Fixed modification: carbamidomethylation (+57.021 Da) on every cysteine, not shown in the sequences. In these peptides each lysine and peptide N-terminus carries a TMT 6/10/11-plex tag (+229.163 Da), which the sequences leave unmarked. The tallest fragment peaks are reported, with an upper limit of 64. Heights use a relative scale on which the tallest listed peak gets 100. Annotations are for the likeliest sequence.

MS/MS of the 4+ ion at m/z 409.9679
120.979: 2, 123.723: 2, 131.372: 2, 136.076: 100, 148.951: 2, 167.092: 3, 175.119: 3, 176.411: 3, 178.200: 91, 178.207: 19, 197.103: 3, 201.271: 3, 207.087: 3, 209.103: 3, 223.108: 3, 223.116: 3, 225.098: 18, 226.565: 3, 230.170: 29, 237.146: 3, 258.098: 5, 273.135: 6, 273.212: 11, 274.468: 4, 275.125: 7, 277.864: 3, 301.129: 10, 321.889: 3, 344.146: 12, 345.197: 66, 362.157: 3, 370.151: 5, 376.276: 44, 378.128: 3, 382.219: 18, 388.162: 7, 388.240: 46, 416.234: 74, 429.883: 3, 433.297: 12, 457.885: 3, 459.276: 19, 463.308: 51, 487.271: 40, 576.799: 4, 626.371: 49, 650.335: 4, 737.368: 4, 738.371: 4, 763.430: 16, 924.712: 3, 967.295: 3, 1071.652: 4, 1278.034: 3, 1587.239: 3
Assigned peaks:
- 376.276: y1
- 463.308: y2
- 626.371: y3
- 763.430: y4
- 382.219: y4++
- 345.197: b1
- 416.234: b2
- 487.271: b3
- 650.335: b4
- 737.368: b5
- 388.240: a2
- 459.276: a3
- 197.103: int. SH-CO
- 207.087: int. SH-H2O
- 225.098: int. SH
- 273.135: int. HY-CO
- 275.125: int. HH
- 301.129: int. HY
- 344.146: int. SHH-H2O
- 362.157: int. SHH
- 370.151: int. YSH-H2O
- 388.162: int. YSH
- 136.076: Y immonium
- 230.170: intact tag
Possible identities:
1. DAAYSHHYSK [0.99]
PTMs: only the fixed ones; Molecular formula: C68[13C]8H111N17[15N]2O21; Monoisotopic mass: 1635.8411 Da; Error: +0.9 ppm; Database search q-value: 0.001; Observed mass: 1635.842 Da; Order taken from the database: none

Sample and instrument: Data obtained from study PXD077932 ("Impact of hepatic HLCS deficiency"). The sample analysed here came from Mus musculus. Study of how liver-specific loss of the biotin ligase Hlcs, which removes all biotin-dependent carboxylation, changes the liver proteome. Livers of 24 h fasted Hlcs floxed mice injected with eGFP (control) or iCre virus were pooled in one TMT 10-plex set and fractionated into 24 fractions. Experimental condition: run type: fraction series; material: liver; genotype: Hlcs floxed; time: 24 h fasted; tmt mix: eGFP-injected control and iCre-injected Hlcs liver knockout; fraction: 13. Enzyme used for proteolysis: trypsin. The peptide ions were fragmented by HCD; the mass spectrometer was Orbitrap Fusion Lumos.